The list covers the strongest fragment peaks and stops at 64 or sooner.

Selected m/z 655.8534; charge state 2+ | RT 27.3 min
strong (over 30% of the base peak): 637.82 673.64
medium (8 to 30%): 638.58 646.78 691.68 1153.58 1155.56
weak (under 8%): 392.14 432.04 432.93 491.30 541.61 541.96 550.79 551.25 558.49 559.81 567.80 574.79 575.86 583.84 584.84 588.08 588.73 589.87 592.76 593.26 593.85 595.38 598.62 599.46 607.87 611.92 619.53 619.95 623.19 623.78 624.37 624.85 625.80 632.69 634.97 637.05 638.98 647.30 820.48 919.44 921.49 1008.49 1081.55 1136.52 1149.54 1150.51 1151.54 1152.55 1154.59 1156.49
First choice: [TMTpro]-SVSQGSASQR
How sure: good, 90%
PTMs: a TMTpro tag on the N-terminus; Formula: C46[13C]7H92N16[15N]2O20; Theoretical neutral mass: 1309.6911 Da; Cleavages seen: 5 of 9; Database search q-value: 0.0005; Source protein: NADH-ubiquinone oxidoreductase chain C (KY5_4751, A0A291QDJ0); Residues whose order the peaks leave open: S3-A7
Ions assigned: y(8) 820.48 | y(9) 919.44 | b(2) 491.30 | b(7) 921.49 | b(8) 1008.49 | b(9) 1136.52 | parent-H2O++ 646.78

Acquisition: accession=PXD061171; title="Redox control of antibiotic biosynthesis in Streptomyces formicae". The material is from Streptomyces formicae. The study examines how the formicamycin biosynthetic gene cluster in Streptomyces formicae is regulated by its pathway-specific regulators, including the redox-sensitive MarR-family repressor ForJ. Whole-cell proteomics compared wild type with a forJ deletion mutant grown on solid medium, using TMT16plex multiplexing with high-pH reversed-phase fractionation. Experimental condition: material: whole-cell biomass; medium: SFM agar; time: 5 days growth. enzyme=trypsin. Setup: Orbitrap Eclipse, CID. Low-resolution MS/MS; allow 0.5 m/z on fragment masses.